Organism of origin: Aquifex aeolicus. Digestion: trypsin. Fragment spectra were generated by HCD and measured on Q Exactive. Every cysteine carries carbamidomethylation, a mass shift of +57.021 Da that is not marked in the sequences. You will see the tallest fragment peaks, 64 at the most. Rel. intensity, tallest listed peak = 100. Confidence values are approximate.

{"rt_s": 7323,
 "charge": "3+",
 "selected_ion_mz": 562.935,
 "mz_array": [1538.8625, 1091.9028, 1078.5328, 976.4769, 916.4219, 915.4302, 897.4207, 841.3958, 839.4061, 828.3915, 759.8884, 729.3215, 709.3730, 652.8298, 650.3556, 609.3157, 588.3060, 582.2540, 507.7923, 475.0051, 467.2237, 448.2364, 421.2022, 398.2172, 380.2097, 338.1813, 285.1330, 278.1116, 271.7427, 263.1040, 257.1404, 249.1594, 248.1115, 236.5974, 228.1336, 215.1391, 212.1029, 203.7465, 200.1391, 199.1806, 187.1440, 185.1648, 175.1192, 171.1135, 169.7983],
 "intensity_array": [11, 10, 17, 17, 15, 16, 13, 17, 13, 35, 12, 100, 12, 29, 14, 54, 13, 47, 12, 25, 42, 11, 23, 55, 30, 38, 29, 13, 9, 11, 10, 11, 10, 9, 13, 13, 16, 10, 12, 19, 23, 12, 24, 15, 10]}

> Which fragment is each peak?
{"175.1192": "y1", "338.1813": "y2", "467.2237": "y3", "582.2540": "y4", "729.3215": "y5", "828.3915": "y6", "915.4302": "y7", "285.1330": "b2", "398.2172": "b3", "609.3157": "b5", "897.4207": "y7-H2O", "380.2097": "b3-H2O", "841.3958": "b7-H2O", "421.2022": "b7-H2O^2+", "257.1404": "a2", "212.1029": "internal-PN", "263.1040": "internal-FD", "278.1116": "internal-NY"}

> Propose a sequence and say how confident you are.
HFLPNYSVFDEYR
Estimated confidence: 99%